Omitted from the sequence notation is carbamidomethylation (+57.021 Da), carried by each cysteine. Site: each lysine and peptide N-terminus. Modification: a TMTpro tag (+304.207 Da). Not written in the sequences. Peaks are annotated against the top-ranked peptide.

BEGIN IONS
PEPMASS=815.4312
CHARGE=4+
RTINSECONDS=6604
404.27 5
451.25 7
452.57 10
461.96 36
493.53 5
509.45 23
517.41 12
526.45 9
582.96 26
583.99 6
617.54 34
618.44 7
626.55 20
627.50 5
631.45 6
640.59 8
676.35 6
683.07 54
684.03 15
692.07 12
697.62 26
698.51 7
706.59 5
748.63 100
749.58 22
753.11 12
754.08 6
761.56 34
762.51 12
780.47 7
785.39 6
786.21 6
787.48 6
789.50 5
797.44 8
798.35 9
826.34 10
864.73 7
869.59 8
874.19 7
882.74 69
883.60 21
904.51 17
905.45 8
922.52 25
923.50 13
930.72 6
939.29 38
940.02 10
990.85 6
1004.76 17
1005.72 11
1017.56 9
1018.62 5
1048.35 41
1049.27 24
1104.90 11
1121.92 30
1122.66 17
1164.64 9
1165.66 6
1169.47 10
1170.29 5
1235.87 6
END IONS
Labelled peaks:
- 404.27: b1
- 461.96: y8^2
- 526.45: y9^2
- 626.55: y16^3 or b9^2
- 631.45: y5
- 676.35: b4
- 692.07: b10^2
- 697.62: y12^2
- 761.56: y13^2
- 789.50: b5
- 826.34: y14^2
- 869.59: b13^2
- 882.74: y15^2
- 904.51: b6 or y8-H2O
- 922.52: y8
- 923.50: y8+i
- 939.29: y16^2
- 1004.76: y17^2
- 1017.56: b7
- 1018.62: b7+i
- 1048.35: y18^2 or b16^2
- 1104.90: b17^2
- 1121.92: y19^2
- 1164.64: y10 or b8
- 1235.87: y21^2
Putative IDs:
1) VQSGLDLFSMLLEQNDLEPGHTELLR (prob. 99%)
Modified residues: only the fixed ones
Calculated mass: 3257.6927 Da
Backbone bonds with an ion: 13 of 25
Organism: Homo sapiens

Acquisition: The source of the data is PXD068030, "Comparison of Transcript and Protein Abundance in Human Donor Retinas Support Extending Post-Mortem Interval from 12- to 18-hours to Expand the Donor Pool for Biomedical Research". Source species: Homo sapiens. The sample: material: retina (macular punch inferior to fovea); mixed in multiplex: post-mortem interval 12 h and 18 h, 7 donors; fraction: high pH fraction 31% acetonitrile. Protease: trypsin. For these measurements the instrument was Orbitrap Eclipse and fragmentation was done by CID. Expect fragment mass errors of up to 0.5 m/z.